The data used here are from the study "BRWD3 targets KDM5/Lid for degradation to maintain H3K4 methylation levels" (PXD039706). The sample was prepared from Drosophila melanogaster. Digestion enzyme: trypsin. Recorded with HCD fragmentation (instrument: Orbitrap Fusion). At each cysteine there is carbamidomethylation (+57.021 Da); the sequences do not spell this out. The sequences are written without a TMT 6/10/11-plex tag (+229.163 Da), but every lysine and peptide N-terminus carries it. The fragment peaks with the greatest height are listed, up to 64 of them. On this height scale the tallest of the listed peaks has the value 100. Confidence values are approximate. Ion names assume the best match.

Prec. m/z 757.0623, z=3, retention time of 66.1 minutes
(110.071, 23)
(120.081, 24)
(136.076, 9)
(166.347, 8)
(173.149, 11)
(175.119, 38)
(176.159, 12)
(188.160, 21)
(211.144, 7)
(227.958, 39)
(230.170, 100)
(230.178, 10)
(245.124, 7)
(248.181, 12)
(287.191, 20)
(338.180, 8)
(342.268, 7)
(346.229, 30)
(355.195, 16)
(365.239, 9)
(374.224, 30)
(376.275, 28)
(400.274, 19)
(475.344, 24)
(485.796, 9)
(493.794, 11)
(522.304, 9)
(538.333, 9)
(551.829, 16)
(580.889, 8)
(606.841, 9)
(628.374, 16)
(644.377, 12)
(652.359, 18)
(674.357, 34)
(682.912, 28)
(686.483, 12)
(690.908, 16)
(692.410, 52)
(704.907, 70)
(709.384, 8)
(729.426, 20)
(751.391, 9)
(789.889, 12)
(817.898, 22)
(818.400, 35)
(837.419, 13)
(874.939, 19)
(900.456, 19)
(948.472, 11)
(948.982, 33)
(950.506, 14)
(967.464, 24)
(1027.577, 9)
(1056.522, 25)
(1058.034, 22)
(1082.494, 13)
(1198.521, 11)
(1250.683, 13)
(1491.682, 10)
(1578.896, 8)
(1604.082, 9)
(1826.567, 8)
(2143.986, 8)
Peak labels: [(230.17, "intact tag"), (692.41, "y_6"), (175.12, "y_1"), (818.40, "b_11 2+ M+1"), (374.22, "b_2"), (346.23, "a_2"), (120.08, "F immonium"), (967.46, "y_8"), (817.90, "b_11 2+"), (287.19, "b_1"), (1082.49, "y_9"), (948.47, "y_14 2+"), (522.30, "y_4"), (751.39, "p-NH3 3+"), (245.12, "y_2-NH3")]
Top hit: GSPPFKDDCDGIFISR [secure]
Modified residues: only the fixed ones
Molecular formula: C95[13C]8H159N23[15N]2O30S
Theoretical neutral mass: 2268.1614 Da
Matched intensity: 35%
Backbone bonds with an ion: 8 of 15
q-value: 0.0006
Order not fixed by the main ion series: P3-D7, C9-D10, F13-S15